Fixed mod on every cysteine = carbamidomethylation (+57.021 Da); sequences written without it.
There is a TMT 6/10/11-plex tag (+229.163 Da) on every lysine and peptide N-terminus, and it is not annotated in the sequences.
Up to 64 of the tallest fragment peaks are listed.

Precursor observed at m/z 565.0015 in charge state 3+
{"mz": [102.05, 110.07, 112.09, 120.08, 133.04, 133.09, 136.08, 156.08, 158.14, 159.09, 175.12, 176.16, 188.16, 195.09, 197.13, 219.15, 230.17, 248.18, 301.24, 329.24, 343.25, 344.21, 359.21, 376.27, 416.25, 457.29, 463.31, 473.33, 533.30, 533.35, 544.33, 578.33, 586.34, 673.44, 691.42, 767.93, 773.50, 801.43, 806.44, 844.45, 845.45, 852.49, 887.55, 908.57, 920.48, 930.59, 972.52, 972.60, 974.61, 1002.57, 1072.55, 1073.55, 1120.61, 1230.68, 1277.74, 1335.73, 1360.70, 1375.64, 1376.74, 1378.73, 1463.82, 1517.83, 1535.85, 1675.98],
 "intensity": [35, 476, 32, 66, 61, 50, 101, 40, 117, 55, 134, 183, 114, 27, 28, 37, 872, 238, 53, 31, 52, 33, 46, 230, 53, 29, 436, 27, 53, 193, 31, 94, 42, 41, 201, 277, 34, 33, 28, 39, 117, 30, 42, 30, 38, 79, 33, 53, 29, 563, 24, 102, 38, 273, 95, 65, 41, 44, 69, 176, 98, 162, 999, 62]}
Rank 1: WKNDLDSK
Certainty: 99%
Modified residues: only the fixed ones
Molecular formula: C68[13C]12H128N15[15N]3O21
Mass error: +0.7 ppm
Share of listed intensity explained: 38%
Backbone bonds with an ion: 7 of 7
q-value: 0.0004
From protein: Ras-related protein Rab (NEMVEDRAFT_v1g84449, A7RK04)
Species: Nematostella vectensis
Measured neutral mass: 1691.983 Da
Ions assigned: y1 376.27, y2 463.31, y3 578.33, y4 691.42, y5 806.44, y6 920.48, y7 1277.74, b1 416.25, b2 773.50, b3 887.55, b4 1002.57, b6 1230.68, immonium W 159.09, cleaved tag 230.17

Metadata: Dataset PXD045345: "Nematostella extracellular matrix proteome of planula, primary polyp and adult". Species sampled: Nematostella vectensis. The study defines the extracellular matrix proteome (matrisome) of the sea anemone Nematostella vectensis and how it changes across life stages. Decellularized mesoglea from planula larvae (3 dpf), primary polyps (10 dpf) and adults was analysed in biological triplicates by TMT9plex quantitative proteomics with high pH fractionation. Experimental condition: material: decellularized mesoglea (extracellular matrix). Proteolysis: trypsin. Instrument: Q Exactive.